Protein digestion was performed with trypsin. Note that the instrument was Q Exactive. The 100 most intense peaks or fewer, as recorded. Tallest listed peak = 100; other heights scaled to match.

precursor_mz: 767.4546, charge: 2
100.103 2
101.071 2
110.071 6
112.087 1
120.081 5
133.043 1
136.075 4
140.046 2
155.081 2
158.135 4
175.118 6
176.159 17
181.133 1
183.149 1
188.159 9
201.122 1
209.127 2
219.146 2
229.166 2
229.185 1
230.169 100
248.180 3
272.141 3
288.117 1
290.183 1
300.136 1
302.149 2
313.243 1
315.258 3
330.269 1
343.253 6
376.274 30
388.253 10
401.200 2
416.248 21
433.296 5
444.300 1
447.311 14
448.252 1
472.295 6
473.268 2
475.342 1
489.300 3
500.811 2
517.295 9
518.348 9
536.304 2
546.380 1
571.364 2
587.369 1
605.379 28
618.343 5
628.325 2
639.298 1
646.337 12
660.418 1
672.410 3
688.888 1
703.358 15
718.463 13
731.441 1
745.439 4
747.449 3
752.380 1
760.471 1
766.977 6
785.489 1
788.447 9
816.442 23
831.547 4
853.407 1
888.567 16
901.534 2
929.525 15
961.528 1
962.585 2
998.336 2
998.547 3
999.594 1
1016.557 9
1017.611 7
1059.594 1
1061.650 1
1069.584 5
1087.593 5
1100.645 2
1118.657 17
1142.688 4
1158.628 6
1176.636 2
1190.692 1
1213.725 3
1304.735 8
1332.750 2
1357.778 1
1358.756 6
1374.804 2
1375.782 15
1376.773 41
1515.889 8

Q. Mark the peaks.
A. 376.274 y1 | 447.311 y2 | 518.348 y3 | 605.379 y4 | 718.463 y5 | 831.547 y6 | 888.567 y7 | 1017.611 y8 | 1118.657 y9 | 416.248 b1 | 517.295 b2 | 646.337 b3 | 703.358 b4 | 816.442 b5 | 929.525 b6 | 1016.557 b7 | 1087.593 b8 | 1158.628 b9 | 587.369 y4-H2O | 999.594 y8-H2O | 1100.645 y9-H2O | 628.325 b3-H2O | 998.547 b7-H2O | 1069.584 b8-H2O | 388.253 a1 | 489.300 a2 | 618.343 a3 | 788.447 a5 | 901.534 a6 | 1059.594 a8 | 201.122 internal IS | 288.117 internal TEG | 401.200 internal TEGL | 230.169 cleaved tag

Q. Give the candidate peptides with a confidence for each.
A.
  [+229.1629]-WTEGLISAAK[+229.1629], high, 99%

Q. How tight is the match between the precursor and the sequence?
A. The m/z calculates to 767.4557, so the error is -1.4 ppm.

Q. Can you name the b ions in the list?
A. b1, b2, b3, b4, b5, b6, b7, b8 and b9.

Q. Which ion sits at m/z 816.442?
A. m/z 816.442 is assigned as b5, that is, the first 5 residues (WTEGL), charge 1+.

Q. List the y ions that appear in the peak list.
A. y1, y2, y3, y4, y5, y6, y7, y8 and y9.